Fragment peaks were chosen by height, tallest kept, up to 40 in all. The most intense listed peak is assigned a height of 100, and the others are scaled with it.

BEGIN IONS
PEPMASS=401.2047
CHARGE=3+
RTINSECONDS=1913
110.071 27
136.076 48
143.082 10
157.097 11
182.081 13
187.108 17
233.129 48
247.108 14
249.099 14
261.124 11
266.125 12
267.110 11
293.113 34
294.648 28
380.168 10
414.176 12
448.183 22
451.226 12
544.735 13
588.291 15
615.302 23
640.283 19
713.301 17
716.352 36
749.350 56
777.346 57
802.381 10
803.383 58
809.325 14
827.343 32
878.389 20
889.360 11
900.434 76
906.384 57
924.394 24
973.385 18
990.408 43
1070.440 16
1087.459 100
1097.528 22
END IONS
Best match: STIPSTAMHTR - fairly confident
PTMs: none
Chemical formula: C49H84N16O17S
Precursor error: +0.1 ppm
Explained intensity: 22%
Backbone bonds with an ion: 4 of 10
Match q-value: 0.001
Protein's organism: Homo sapiens
Observed mass: 1200.592 Da
Stretches of unproven order: S1-I3, A7-R11
Annotated peaks:
y8: 900.434
y7: 803.383
y6: 716.352
Imm-H: 110.071
y5: 615.302
y10-NH3: 1097.528
Probable co-eluting peptide: LPYNHQHEY [z=3] - y1 182.081, y3 448.183, y5 713.301, y6 827.343, y7 990.408, y8 1087.459

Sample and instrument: The material is from Homo sapiens. Recorded for this sample: material: primary tumor tissue (colon); clinical group: colorectal adenocarcinoma; extract: HLA class I peptides (W6/32 immunoprecipitation). These peptides were analyzed without prior protease digestion. Measurements were performed with Orbitrap Ascend as the instrument.